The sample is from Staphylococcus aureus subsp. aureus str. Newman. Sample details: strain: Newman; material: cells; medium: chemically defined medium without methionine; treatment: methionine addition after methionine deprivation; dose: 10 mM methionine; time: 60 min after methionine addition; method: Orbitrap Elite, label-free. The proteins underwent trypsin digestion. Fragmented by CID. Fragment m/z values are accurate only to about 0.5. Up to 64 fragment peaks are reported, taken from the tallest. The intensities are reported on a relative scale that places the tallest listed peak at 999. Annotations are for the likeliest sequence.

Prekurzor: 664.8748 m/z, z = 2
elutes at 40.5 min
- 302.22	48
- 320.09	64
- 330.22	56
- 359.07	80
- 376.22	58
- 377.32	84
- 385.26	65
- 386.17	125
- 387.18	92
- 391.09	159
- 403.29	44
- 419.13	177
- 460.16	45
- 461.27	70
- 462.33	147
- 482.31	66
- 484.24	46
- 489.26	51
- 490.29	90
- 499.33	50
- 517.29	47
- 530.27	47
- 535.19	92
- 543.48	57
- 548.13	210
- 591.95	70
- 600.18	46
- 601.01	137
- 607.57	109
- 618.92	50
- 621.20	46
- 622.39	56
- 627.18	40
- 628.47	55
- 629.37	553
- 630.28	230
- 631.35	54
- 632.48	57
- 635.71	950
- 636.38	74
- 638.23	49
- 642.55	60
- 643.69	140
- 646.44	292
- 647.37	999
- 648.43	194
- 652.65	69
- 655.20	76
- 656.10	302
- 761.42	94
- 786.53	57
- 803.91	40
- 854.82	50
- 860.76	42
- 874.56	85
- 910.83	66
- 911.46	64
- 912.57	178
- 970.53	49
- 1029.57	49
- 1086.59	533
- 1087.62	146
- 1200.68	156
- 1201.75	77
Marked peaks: 330.22 = y(3)-NH3; 517.29 = y(5)-H2O; 535.19 = y(5); 601.01 = y(11)++; 656.10 = prec-H2O++; 761.42 = y(7); 874.56 = y(8); 1086.59 = y(10); 1087.62 = y(10) isotope; 1200.68 = y(11); 1201.75 = y(11) isotope
Leading candidate: KNPDILISTEAK
Conf.: 0.99
Chemical formula: C58H101N15O20 | Error: +0.2 ppm | Cleavages seen: 5 of 11 | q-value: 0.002 | Protein: Iron compound ABC transporter, iron compound-binding protein (NWMN_0581, A0A0H3K6J6) | Location: 229-240 | Neutral mass: 1327.735 Da